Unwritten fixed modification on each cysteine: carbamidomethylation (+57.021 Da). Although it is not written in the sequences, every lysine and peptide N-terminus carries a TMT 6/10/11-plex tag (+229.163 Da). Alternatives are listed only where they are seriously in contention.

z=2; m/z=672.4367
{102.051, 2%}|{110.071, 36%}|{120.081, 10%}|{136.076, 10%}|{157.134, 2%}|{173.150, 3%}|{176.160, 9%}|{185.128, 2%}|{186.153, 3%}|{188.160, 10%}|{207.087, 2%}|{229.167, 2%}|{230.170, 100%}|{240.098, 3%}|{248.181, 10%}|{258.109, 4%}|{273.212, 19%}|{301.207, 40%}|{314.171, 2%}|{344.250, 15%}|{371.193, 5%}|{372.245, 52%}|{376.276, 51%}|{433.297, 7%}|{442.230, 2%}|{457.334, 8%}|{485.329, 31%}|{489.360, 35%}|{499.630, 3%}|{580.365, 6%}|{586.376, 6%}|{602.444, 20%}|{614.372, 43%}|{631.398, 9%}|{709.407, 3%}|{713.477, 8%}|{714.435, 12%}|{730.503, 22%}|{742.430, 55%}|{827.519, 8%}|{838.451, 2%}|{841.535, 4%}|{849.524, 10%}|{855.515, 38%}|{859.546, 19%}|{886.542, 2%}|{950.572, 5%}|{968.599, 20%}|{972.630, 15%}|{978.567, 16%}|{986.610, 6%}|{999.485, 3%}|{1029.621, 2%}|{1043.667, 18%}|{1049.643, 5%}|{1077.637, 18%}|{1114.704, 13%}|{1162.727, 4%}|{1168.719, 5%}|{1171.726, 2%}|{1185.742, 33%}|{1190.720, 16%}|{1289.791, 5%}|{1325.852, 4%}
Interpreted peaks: 376.276 y1 | 489.360 y2 | 602.444 y3 | 730.503 y4 | 859.546 y5 | 972.630 y6 | 1043.667 y7 | 301.207 b1 | 372.245 b2 | 485.329 b3 | 614.372 b4 | 742.430 b5 | 855.515 b6 | 968.599 b7 | 713.477 y4-NH3 | 841.535 y5-H2O | 273.212 a1 | 344.250 a2 | 457.334 a3 | 586.376 a4 | 714.435 a5 | 827.519 a6 | 157.134 internal-AL-CO | 185.128 internal-AL | 240.098 internal-EQ-H2O | 258.109 internal-EQ | 314.171 internal-ALE | 371.193 internal-LEQ | 442.230 internal-ALEQ | 230.170 tag ion
Best match: AALEQLLK, 0.99
Mods: only the fixed ones; Elemental formula: C56[13C]8H112N12[15N]2O16; Calculated mass: 1342.8590 Da; Error: -0.1 ppm; Backbone bonds with an ion: 7 of 7; Precursor neutral mass: 1342.859 Da

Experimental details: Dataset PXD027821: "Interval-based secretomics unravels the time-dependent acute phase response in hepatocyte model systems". The biological material was derived from Homo sapiens. Recorded for this sample: material: secretome (cell culture supernatant). Proteins were subjected to digestion with trypsin. MS instrument: Q Exactive.